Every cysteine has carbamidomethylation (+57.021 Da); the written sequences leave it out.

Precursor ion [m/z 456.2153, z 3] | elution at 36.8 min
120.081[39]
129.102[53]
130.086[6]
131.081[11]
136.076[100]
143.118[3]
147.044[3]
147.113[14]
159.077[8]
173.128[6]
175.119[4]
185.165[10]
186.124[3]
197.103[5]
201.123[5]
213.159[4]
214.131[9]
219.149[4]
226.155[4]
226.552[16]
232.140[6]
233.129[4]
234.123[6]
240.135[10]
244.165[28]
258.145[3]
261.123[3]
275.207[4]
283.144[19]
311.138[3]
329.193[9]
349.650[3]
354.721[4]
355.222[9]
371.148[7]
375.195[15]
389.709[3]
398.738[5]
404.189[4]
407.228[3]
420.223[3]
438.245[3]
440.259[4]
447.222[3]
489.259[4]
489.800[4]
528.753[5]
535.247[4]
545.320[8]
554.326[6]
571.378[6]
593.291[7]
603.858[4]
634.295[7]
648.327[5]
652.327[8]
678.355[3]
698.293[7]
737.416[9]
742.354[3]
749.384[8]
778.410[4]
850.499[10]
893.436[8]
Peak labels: 147.113 -> y1; 244.165 -> y2; 407.228 -> y3; 593.291 -> y5; 778.410 -> y7; 389.709 -> y7 2+; 893.436 -> y8; 447.222 -> y8 2+; 528.753 -> y9 2+; 311.138 -> b2; 129.102 -> y1-H2O; 130.086 -> y1-NH3; 226.155 -> y2-H2O; 283.144 -> a2; 186.124 -> int(GK); 233.129 -> int(YP-CO); 261.123 -> int(YP); 120.081 -> imm. F; 136.076 -> imm. Y
Top candidate: YFYDGKGEYPK (confident, 99%)
Elemental formula: C66H87N13O19
Precursor error: -0.0 ppm
Cleavages seen: 7 of 10
Source protein: Zn-dependent protease-like protein (Ferpe_1908, H9UEL4)
Position in protein: 93-103
Organism: Fervidobacterium pennivorans
Neutral mass: 1365.624 Da
Order not fixed by the main ion series: Y1-F2, G5-K6, G7-E8

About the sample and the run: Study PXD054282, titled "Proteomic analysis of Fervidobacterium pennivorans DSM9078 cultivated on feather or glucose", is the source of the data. In terms of species, the sample is from Fervidobacterium pennivorans DSM 9078. Conditions of this sample: strain: DSM 9078; genome: CP003260. Peptides were generated by digestion with trypsin. The peptides were measured on Orbitrap Exploris 480.